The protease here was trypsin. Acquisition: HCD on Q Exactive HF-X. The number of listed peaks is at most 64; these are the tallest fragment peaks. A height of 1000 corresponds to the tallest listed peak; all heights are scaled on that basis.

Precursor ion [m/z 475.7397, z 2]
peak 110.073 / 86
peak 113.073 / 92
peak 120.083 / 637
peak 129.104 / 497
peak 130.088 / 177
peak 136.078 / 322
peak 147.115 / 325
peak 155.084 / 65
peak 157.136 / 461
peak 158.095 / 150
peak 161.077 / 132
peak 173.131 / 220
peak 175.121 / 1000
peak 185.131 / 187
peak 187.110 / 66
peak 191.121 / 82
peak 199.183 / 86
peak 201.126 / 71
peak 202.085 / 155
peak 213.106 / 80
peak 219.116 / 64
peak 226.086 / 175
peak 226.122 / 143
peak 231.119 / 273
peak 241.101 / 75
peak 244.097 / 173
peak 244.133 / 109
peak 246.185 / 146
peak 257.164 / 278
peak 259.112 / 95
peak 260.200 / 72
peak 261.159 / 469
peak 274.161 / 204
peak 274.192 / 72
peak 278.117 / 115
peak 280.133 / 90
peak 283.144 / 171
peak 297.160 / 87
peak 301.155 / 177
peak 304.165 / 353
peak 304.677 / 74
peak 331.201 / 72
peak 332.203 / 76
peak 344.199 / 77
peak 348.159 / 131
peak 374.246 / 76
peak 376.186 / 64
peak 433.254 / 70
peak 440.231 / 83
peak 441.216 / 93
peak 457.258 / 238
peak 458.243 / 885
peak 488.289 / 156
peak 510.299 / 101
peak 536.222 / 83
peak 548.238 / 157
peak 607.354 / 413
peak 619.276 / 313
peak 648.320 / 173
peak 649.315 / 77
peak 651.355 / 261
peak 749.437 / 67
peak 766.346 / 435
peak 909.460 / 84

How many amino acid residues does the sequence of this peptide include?
8 residues in total.

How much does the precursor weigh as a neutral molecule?
In daltons, 949.465, from (m/z − 1.00728) × 2.

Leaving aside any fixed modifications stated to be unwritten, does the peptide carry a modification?
None.

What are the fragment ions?
y1 +R: 175.121
y2 +E: 304.165
y4 +ED: 548.238
y5 +A: 619.276
y6 +F: 766.346
b2 +AL: 185.131
b3 +F: 332.203
y1-NH3: 158.095
a2: 157.136
int(FAE): 348.159
Imm-F: 120.083

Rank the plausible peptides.
* ALFAEDER, 98%

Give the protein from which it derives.
Energy-coupling factor transporter ATP-binding protein EcfA2 (ecfAB, A0A1D2KUS5, Brochothrix thermosphacta), residues 232 to 239.

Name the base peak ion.
mz=175.121; ion=y1; description=the last residue (R), charge 1+

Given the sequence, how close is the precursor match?
Calculated m/z 475.7325 implies an error of +15.1 ppm.

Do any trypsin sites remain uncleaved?
No, none.